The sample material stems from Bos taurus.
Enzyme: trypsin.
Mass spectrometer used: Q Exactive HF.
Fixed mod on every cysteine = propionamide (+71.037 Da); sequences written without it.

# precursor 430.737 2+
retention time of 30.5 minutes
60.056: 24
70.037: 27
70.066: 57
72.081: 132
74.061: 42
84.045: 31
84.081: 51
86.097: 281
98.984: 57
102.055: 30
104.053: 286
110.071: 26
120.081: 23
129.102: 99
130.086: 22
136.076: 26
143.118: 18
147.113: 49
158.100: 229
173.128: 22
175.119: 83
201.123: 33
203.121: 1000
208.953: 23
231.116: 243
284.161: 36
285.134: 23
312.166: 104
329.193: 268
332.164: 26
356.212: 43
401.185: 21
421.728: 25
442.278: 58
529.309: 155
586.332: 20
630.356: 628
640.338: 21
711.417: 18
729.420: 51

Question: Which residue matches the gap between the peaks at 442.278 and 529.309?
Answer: The residue matching the gap of 87.031 is serine (S), residue mass 87.032.

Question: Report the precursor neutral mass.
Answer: It comes to 859.459 Da, via (m/z − 1.00728) × 2.

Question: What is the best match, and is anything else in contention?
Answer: MVTSIPGR
ID confidence: 0.99

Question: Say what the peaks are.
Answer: immonium P = 70.066 | immonium V = 72.081 | immonium T = 74.061 | immonium L/I = 86.097 | immonium M = 104.053 | int(VT-CO) = 173.128 | y1 = 175.119 | int(VT) = 201.123 | a2 = 203.121 | b2 = 231.116 | y3-NH3 = 312.166 | y3 = 329.193 | b3 = 332.164 | y7-H2O^2 = 356.212 | b4-H2O = 401.185 | prec-H2O^2 = 421.728 | y4 = 442.278 | y5 = 529.309 | y6 = 630.356 | y7-H2O = 711.417 | y7 = 729.420

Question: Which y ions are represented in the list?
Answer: y1, y3, y4, y5, y6 and y7.

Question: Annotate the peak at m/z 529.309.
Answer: mz=529.309; ion=y5; description=the last 5 residues (SIPGR), charge 1+

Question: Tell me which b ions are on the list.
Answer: b2 and b3.

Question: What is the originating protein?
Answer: Glutathione reductase (GSR, E1BKZ1), residues 306 to 313.